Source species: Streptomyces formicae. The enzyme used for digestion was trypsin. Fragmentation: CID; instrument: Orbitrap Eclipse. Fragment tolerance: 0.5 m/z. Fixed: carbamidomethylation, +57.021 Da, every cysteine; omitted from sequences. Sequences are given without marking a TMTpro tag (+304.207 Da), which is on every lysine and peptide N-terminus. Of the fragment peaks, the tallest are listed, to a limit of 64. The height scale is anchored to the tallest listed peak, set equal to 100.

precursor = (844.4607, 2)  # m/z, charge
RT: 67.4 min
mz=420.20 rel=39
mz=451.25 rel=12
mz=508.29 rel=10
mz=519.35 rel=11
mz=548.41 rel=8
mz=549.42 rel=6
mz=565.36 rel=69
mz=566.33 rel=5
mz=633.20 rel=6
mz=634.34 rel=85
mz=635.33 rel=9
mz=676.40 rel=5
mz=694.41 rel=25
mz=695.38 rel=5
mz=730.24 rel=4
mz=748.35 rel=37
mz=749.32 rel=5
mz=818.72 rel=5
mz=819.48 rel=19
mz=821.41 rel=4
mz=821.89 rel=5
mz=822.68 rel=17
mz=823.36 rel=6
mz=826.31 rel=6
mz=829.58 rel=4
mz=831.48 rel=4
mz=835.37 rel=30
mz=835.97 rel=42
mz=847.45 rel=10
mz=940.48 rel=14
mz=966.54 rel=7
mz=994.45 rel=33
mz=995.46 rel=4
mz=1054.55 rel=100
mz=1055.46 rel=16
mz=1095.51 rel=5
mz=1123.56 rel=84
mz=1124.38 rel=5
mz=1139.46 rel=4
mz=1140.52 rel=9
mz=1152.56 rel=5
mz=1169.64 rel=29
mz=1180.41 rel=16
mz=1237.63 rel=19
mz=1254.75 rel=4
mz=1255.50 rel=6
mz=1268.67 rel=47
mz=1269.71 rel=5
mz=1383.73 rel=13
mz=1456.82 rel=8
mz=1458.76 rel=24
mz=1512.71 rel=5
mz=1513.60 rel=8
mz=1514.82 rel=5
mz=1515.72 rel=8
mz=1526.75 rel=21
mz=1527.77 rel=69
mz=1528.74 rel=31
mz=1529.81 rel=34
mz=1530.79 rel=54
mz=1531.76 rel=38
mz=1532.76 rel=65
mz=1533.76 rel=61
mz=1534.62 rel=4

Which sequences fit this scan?
DVDNVFEGGK
P(correct): 99%

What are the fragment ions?
b1+ at 420.20; y1+ at 451.25; y2+ at 508.29; b2+ at 519.35; y3-NH3+ at 548.41; y3+ at 565.36; y3+ isotope at 566.33; b3+ at 634.34; b3+ isotope at 635.33; y4-H2O+ at 676.40; y4+ at 694.41; y4+ isotope at 695.38; b4-H2O+ at 730.24; b4+ at 748.35; b4+ isotope at 749.32; a5+ at 819.48; y5-H2O+ at 823.36; b5-H2O+ at 829.58; parent-H2O++ at 835.37; b5+ at 847.45; y6+ at 940.48; a6+ at 966.54; b6+ at 994.45; b6+ isotope at 995.46; y7+ at 1054.55; y7+ isotope at 1055.46; a7+ at 1095.51; b7+ at 1123.56; b7+ isotope at 1124.38; y8+ at 1169.64; b9+ at 1237.63; y9+ at 1268.67; y9+ isotope at 1269.71

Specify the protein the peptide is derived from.
Lipoprotein (KY5_3823, A0A291QAW0), residues 72 to 81.

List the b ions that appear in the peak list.
b1, b2, b3, b4, b5, b6, b7 and b9.